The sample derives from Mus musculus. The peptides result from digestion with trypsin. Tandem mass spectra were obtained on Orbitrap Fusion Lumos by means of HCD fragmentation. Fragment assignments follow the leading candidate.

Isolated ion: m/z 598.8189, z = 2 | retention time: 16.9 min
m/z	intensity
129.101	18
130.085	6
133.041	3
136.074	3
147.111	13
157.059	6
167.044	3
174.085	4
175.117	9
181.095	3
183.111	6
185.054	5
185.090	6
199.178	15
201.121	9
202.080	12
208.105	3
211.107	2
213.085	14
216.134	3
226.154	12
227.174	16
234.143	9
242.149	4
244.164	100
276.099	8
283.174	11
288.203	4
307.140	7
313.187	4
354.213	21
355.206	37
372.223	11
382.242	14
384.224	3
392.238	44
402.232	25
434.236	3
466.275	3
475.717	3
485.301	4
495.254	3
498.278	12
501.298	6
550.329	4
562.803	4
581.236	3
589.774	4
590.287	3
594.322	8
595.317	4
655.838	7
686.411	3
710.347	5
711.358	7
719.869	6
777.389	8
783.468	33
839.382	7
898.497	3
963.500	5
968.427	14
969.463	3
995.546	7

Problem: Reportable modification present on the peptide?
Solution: Yes, it carries carbamidomethylation on K6.

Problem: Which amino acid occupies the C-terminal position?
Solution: Lysine, K.

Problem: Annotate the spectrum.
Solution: 392.238: y7 2+, 783.468: y7, 402.232: y4, 129.101: y1-H2O, 382.242: internal PK[Carbamidomethyl]V, 147.111: y1, 202.080: b2, 498.278: y9 2+, 234.143: y2, 594.322: internal PDPK[Carbamidomethyl]V, 777.389: b7-H2O, 995.546: y9, 501.298: y5, 130.085: y1-NH3, 185.054: b2-NH3, 242.149: y5-H2O 2+, 550.329: internal PK[Carbamidomethyl]VPA, 174.085: a2, 898.497: y8, 216.134: y2-H2O, 495.254: internal PDPK[Carbamidomethyl], 384.224: y4-H2O, 686.411: y6

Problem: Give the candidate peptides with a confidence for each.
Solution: SNPDPK[Carbamidomethyl]VPASK - strong, 90%

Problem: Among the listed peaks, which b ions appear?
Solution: b2.

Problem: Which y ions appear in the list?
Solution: y1, y2, y4, y5, y6, y7, y8 and y9.